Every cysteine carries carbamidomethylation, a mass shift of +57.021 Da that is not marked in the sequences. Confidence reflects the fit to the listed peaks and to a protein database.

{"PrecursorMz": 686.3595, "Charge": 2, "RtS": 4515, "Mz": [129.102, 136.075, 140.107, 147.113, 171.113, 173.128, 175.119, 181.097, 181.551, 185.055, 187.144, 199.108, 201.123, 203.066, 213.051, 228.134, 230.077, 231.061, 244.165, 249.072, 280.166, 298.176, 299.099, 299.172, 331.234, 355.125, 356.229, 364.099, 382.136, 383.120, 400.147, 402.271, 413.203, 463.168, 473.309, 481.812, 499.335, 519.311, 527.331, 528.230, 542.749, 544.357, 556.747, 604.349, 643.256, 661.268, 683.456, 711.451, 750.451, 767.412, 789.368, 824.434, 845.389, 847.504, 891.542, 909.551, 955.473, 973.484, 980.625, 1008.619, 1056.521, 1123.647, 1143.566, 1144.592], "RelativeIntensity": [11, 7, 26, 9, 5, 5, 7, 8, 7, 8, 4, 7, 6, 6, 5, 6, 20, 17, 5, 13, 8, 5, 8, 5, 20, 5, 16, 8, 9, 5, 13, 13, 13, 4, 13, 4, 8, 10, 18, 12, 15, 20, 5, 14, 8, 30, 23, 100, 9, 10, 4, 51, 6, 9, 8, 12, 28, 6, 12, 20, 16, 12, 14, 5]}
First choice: RGVTIK(+56.03)PTVDDD - uncertain, 40%; or none of these - uncertain, 60%
Observed mass: 1370.704 Da
Peak assignments: y2+ at 249.072, y3+ at 364.099, y4+ at 463.168, y6+ at 661.268, y7+ at 845.389, b5+ at 527.331, b6+ at 711.451, b6++ at 356.229, b8+ at 909.551, b9+ at 1008.619, b10+ at 1123.647, y2-H2O+ at 231.061, y6-H2O+ at 643.256, b8-H2O+ at 891.542, a5+ at 499.335, a6+ at 683.456, a9+ at 980.625, PTV-H2O internal at 280.166, PTV internal at 298.176, PTVD internal at 413.203, PTVDD internal at 528.230

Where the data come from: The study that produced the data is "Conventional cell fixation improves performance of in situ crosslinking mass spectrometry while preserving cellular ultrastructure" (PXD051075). The study covers Escherichia coli and Homo sapiens. Conditions of this sample: strain: A549; material: cells; treatment: 4% formaldehyde fixation; dose: 1 mM labeling reagent; time: 30 min labeling; medium: Ham's F-12K with 10% FBS. The digesting enzyme was trypsin. Acquisition details: instrument Orbitrap Eclipse, fragmentation HCD.